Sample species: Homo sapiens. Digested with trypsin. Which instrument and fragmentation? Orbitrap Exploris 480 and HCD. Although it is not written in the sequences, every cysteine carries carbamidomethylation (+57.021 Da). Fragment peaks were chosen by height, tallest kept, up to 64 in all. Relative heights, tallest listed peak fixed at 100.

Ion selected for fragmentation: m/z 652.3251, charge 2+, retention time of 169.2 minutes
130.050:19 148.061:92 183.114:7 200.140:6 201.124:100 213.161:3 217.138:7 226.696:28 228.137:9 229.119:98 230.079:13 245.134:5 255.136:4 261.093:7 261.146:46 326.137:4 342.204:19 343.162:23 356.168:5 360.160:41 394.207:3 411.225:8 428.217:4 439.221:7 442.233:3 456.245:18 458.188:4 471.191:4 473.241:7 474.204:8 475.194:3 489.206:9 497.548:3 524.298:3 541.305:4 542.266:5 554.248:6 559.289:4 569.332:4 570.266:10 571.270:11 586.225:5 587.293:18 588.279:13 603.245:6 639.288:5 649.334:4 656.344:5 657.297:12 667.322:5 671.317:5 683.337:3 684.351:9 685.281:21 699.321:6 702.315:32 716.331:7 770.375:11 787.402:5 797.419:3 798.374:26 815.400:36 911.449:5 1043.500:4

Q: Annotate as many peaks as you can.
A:
130.050  y1-H2O
148.061  y1
200.140  internal-NL-CO
201.124  a2
217.138  internal-ML-CO
228.137  internal-NL
229.119  b2
230.079  internal-DN
245.134  internal-ML
261.093  internal-EM
261.146  y2
342.204  internal-LLD
343.162  internal-LDN
360.160  b3
456.245  internal-LDNL
473.241  b4
474.204  internal-MLDN
489.206  internal-EMLD
570.266  b5-H2O
702.315  b6
787.402  a7
798.374  b7-NH3
815.400  b7
911.449  b8-NH3

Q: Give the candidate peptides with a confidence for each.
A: VEMLDNLLDIE
How sure: high, 99%

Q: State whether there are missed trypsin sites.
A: None present.

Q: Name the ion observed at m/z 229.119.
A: The m/z 229.119 peak is b2, meaning the first 2 residues (VE), charge 1+.

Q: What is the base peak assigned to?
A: Ion a2 is the peak at m/z 201.124: the first 2 residues (VE), charge 1+, minus CO.

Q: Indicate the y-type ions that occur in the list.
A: y1 and y2.